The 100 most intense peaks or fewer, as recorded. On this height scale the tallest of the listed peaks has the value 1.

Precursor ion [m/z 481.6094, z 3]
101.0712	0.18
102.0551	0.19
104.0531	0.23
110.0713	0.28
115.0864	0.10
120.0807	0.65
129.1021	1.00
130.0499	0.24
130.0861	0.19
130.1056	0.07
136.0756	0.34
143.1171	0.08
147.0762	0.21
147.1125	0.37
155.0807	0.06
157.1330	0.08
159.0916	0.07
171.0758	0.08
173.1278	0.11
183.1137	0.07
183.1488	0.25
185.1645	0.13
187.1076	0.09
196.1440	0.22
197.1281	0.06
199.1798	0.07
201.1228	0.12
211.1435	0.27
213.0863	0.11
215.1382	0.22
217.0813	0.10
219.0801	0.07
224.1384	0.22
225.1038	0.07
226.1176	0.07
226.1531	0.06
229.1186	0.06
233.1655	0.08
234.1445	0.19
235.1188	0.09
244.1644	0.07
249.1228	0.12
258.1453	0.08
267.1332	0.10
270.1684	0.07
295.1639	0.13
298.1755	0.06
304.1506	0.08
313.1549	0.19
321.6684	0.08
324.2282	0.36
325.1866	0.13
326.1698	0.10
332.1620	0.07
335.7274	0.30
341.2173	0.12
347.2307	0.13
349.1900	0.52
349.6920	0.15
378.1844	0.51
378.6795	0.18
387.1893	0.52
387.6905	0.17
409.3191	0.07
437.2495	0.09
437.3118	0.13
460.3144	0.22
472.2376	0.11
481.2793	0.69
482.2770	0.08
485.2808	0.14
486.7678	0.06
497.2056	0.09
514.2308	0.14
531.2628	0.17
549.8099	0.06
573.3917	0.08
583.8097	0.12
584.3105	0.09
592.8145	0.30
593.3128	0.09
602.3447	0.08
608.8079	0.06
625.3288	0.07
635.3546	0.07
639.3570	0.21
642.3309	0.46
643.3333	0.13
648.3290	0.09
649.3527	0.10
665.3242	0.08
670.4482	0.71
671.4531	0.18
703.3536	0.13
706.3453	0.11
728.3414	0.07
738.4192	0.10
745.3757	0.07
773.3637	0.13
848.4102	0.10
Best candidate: GGRENKMPILISK
Estimated confidence: 0.99
PTMs: none
Formula: C62H111N19O18S
Calculated monoisotopic mass: 1441.8075 Da
From protein: Alpha-1-syntrophin (SNTA1, Q13424)
Protein's organism: Homo sapiens
Assigned peaks: y1 +K = 147.1125, y2 +S = 234.1445, y3 +I = 347.2307, y4 +L = 460.3144, y5 +I = 573.3917, y6 +P = 670.4482, y6(2+) = 335.7274, b5 = 514.2308, b6 +K = 642.3309, b6(2+) = 321.6684, b7 +M = 773.3637, b7(2+) = 387.1893, y1-H2O = 129.1021, y1-NH3 = 130.0861, b5-NH3 = 497.2056, b6-NH3(2+) = 313.1549, b7-H2O(2+) = 378.1844, b7-NH3(2+) = 378.6795, a7 = 745.3757, int. PIL = 324.2282, int. PILI = 437.3118, Imm-E = 102.0551, Imm-M = 104.0531, y1-H2O+i = 130.1056, b7(2+)+i = 387.6905, b6+i = 643.3333, y6+i = 671.4531

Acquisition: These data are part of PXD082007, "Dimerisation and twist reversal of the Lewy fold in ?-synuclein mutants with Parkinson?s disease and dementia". The sample derives from Homo sapiens. The sample: material: brain; extract: sarkosyl-insoluble fraction; method: label-free LC-MS/MS, Q Exactive Plus. The protease here was trypsin. The spectra were recorded with HCD fragmentation.